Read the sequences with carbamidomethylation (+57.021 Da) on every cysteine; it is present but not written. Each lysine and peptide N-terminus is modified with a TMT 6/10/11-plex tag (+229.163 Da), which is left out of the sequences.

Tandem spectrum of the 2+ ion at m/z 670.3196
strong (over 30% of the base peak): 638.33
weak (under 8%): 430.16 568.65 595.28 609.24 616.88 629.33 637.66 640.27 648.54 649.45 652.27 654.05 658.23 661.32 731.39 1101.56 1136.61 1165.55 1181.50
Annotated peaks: y5 609.24 | prec-18^2 661.32 | b5 731.39 | b9 1165.55
Interpretation: AEATESAM(ox)ER
Posterior probability: 90%
Backbone bonds with an ion: 2 of 9
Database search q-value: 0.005
From protein: Heterogeneous nuclear ribonucleoproteins A2/B1 (Hnrnpa2b1, A0ABK0KZ59)
Measured neutral mass: 1338.625 Da
Residues the ladder does not order: A1-E5, S6-E9

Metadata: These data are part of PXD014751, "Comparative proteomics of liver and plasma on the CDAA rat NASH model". The sample derives from Rattus norvegicus. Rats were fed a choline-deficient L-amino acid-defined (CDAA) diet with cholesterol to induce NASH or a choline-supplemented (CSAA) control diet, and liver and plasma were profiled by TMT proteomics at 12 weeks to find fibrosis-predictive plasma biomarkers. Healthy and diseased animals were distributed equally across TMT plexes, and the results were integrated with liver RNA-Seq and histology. Experimental condition: strain: Han Wistar (RjHan:WI); time: 12 weeks on diet; diet: CDAA and CSAA animals mixed in one TMT plex. The enzyme used for digestion was trypsin. The fragmentation method was CID, and the measurements were made on Orbitrap Fusion Lumos. MS2 resolution: low (0.5 m/z tolerance).